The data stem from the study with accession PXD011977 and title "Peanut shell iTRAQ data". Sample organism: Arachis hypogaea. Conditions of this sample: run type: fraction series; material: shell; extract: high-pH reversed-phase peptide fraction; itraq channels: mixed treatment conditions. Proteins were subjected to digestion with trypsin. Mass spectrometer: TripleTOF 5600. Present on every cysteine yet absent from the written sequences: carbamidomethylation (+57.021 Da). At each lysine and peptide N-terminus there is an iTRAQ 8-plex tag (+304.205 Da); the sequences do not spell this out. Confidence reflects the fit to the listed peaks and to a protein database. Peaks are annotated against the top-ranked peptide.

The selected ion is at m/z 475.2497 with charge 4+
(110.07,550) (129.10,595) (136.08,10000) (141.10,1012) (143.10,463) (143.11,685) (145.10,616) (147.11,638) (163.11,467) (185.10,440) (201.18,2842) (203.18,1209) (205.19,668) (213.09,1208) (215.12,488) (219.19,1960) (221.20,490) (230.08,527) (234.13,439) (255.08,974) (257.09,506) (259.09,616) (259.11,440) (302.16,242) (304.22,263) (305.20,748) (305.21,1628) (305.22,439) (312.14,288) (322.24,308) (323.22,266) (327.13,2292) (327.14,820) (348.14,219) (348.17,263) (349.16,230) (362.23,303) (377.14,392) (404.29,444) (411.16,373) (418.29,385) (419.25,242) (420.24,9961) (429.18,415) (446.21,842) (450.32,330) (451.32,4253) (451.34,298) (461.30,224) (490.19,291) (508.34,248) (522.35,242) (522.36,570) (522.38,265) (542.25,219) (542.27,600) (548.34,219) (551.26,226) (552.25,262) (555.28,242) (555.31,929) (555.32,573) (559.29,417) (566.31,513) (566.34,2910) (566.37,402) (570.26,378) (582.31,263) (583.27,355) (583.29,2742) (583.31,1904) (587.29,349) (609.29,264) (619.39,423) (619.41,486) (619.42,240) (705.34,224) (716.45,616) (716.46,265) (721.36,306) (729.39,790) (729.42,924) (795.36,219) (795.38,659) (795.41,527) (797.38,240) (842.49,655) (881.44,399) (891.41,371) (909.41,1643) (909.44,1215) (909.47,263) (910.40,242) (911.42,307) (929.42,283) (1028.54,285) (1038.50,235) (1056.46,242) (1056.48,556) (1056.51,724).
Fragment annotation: {"y1": 451.32, "y2": 566.34, "y3": 729.42, "y4": 842.49, "b1": 420.24, "b2": 583.29, "b4": 795.38, "b5": 909.41, "b6": 1056.48, "y2-H2O": 548.34, "b5-H2O": 891.41, "b6-H2O": 1038.50, "a2": 555.31, "int DN": 230.08, "int PDN": 327.13, "int DNF": 377.14, "int YPDN": 490.19, "int PDNFL": 587.29, "immonium Y": 136.08, "tag ion": 305.21}
Best hit: DYPDNFLYDK (near certain)
Modifications: only the fixed ones
Cleavages seen: 8 of 9
Source protein: Ferredoxin--NADP reductase, chloroplastic (Ahy_Scaffold6g107842, A0A444WPH6)
Species: Arachis hypogaea